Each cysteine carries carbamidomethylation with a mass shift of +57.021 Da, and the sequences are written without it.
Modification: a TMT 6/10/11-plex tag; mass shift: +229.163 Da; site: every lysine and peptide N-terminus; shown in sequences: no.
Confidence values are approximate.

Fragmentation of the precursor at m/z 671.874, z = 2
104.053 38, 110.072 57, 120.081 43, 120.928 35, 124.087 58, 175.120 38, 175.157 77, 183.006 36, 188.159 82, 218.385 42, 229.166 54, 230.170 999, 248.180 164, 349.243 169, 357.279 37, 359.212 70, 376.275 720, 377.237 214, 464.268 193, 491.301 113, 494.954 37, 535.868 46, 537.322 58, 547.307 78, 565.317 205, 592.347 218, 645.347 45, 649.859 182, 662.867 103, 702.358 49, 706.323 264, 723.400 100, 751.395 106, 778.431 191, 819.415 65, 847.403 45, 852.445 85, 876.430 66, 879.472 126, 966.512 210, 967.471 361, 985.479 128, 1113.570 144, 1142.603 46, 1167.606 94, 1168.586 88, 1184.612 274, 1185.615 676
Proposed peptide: FSTWTDK
P(correct): 99%
Formula: C57[13C]8H97N11[15N]2O17
Calculated mass: 1341.7334 Da
Intensity explained: 59%
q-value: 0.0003
Protein match: Epoxide hydrolase 1 (EPHX1L, E1C7F4)
Protein positions: 360-366
Taxon: Gallus gallus
Peak annotations:
* 376.28 = y1
* 491.30 = y2
* 592.35 = y3
* 778.43 = y4
* 879.47 = y5
* 966.51 = y6
* 377.24 = b1
* 464.27 = b2
* 565.32 = b3
* 751.40 = b4
* 852.45 = b5
* 967.47 = b6
* 547.31 = b3-18
* 349.24 = a1
* 537.32 = a3
* 723.40 = a4
* 662.87 = prec-18^2+
* 120.08 = Imm-F
* 230.17 = intact tag

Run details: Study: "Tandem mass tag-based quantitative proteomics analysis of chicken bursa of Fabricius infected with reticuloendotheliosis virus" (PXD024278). Sampled organism(s): Gallus gallus. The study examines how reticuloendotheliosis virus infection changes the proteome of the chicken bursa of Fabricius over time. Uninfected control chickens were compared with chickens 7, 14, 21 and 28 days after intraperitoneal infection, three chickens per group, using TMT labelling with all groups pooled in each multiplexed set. Proteins were proteolysed with trypsin. Peptides were fragmented with HCD and the spectra were recorded on Q Exactive Plus.